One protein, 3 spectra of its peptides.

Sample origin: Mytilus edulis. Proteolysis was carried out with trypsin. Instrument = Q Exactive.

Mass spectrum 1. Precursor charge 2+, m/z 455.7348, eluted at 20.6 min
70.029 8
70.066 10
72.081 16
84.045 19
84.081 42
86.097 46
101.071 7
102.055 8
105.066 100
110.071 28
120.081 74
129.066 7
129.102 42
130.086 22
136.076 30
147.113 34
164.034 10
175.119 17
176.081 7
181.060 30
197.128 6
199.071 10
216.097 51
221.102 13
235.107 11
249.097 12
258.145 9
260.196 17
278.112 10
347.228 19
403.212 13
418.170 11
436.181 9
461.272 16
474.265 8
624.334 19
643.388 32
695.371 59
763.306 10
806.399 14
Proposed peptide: SQAYNSLK [confident, 99%]
Labelled peaks:
y1	147.113
y2	260.196
y3	347.228
y4	461.272
y5	624.334
y6	695.371
b2	216.097
y1-H2O	129.102
y1-NH3	130.086
y7-NH3	806.399
y7-H2O²⁺	403.212
b2-NH3	199.071
internal AYNS	436.181
immonium Q-NH3	84.045
immonium K-NH3	84.081
immonium L/I	86.097
immonium Q	101.071
immonium Y	136.076

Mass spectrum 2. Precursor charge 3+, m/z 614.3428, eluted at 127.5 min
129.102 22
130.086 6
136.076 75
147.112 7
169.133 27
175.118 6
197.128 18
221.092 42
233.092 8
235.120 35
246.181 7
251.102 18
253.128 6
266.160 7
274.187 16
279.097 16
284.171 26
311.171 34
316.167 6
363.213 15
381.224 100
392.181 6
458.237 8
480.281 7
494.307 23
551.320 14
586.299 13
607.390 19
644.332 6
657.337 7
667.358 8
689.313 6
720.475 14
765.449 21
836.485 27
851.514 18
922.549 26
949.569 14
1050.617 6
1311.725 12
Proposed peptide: YGLPVNFQAMLLLPHK [confident, 99%]
Labelled peaks:
y1	147.112
y2	284.171
y3	381.224
y4	494.307
y5	607.390
y6	720.475
y7	851.514
y8	922.549
y9	1050.617
y11	1311.725
b2	221.092
b6	644.332
y1-H2O	129.102
y1-NH3	130.086
y2-H2O	266.160
y3-H2O	363.213
b3-H2O	316.167
internal PV-CO	169.133
internal PV	197.128
internal PH	235.120
internal PVN	311.171
internal PVNF	458.237
internal PVNFQ	586.299
internal PVNFQA	657.337
immonium Y	136.076

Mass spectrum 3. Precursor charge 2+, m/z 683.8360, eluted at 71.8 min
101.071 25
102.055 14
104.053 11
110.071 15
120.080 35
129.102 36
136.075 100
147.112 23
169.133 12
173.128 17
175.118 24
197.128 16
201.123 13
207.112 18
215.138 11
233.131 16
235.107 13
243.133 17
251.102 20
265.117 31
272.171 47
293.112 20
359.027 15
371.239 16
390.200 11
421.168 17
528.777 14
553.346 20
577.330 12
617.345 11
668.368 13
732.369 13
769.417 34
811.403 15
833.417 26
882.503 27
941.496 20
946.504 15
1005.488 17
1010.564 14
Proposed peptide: YEQLTDM[+15.9949]VVPR [confident, 99%]
Labelled peaks:
y1	175.118
y2	272.171
y3	371.239
y5	617.345
y6	732.369
y7	833.417
y8	946.504
b2	293.112
b3	421.168
y5-CH4SO	553.346
y6-CH4SO	668.368
y7-CH4SO	769.417
y8-CH4SO	882.503
y9-CH4SO	1010.564
y9-H2O²⁺	528.777
a2	265.117
internal VP-CO	169.133
internal VP	197.128
internal LT	215.138
immonium Q	101.071
immonium E	102.055
immonium M	104.053
immonium Y	136.075

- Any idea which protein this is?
  V-type proton ATPase subunit C (MEDL_39104, A0A8S3T543).

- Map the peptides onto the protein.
  SQAYNSLK (110-117), YEQLTDMVVPR (171-181), YGLPVNFQAMLLLPHK (280-295).

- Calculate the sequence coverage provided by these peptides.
  10% coverage, from 35 of 352 residues.